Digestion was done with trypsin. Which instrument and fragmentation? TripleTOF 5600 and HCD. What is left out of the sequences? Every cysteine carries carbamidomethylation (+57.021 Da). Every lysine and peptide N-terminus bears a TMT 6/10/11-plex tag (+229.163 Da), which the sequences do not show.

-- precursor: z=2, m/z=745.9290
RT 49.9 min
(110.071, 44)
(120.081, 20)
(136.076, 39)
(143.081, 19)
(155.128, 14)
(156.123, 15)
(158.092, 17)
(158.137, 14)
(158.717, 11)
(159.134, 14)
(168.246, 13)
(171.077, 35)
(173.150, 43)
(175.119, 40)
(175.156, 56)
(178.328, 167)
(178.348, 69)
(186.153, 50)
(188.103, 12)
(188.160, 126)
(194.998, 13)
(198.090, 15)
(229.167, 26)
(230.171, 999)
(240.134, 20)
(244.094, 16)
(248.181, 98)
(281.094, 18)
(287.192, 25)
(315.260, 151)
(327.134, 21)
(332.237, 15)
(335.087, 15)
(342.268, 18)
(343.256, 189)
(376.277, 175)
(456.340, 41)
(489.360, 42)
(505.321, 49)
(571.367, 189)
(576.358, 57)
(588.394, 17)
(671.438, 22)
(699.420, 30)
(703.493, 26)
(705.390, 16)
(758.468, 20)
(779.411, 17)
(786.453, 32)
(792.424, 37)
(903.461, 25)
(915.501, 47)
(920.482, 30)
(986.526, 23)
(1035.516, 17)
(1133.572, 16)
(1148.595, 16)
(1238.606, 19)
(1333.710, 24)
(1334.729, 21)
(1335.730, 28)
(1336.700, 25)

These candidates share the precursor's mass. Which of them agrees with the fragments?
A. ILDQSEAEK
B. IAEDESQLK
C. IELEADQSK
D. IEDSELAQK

(A)
b and y ion matches: 15 for A, 4 for B, 3 for C and 3 for D.

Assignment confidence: almost certain
Matched peaks:
230.171  whole tag
315.260  a1
343.256  b1
376.277  y1
456.340  b2
505.321  y2
571.367  b3
576.358  y3
699.420  b4
705.390  y4
786.453  b5
792.424  y5
903.461  y6-NH3
915.501  b6
920.482  y6
986.526  b7
1035.516  y7
1148.595  y8